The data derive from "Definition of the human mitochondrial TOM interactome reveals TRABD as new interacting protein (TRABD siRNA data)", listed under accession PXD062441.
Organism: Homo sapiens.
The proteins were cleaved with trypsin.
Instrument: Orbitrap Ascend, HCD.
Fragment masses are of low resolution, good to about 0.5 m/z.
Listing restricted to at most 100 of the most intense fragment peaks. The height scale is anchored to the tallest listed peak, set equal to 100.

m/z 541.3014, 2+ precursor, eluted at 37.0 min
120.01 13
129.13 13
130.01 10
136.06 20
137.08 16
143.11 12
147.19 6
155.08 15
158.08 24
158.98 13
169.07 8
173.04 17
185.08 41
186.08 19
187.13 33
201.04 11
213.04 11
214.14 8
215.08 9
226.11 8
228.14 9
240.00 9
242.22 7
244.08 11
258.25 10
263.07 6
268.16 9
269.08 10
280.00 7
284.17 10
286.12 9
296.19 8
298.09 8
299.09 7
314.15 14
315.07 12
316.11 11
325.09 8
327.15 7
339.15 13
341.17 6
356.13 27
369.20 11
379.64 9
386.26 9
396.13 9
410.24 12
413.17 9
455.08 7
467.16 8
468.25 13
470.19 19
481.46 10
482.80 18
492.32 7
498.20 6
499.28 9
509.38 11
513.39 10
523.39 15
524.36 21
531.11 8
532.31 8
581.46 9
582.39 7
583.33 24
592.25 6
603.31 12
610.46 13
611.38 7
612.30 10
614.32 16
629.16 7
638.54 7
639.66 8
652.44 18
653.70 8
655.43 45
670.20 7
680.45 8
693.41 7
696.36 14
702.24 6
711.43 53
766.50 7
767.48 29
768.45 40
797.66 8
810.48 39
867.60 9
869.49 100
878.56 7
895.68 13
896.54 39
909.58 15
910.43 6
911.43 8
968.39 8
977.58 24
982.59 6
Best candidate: ATVNLLGEEK(+8) (confidence 90%)
Modifications: a heavy SILAC label on K10 | Elemental formula: C40[13C]6H80N10[15N]2O17 | Theoretical neutral mass: 1080.5906 Da | Protein: Receptor expression-enhancing protein 5 (REEP5, Q00765) | Protein's organism: Homo sapiens | Precursor neutral mass: 1080.588 Da | Stretches of unproven order: A1-T2, E9-K10
Marked peaks:
y2: 284.17
y3: 413.17
y4: 470.19
y5: 583.33
y6: 696.36
y7: 810.48
y8: 909.58
b2: 173.04
b4: 386.26
b5: 499.28
b6: 612.30
y3-NH3: 396.13
b4-NH3: 369.20
a3: 244.08
y1 or b2-H2O: 155.08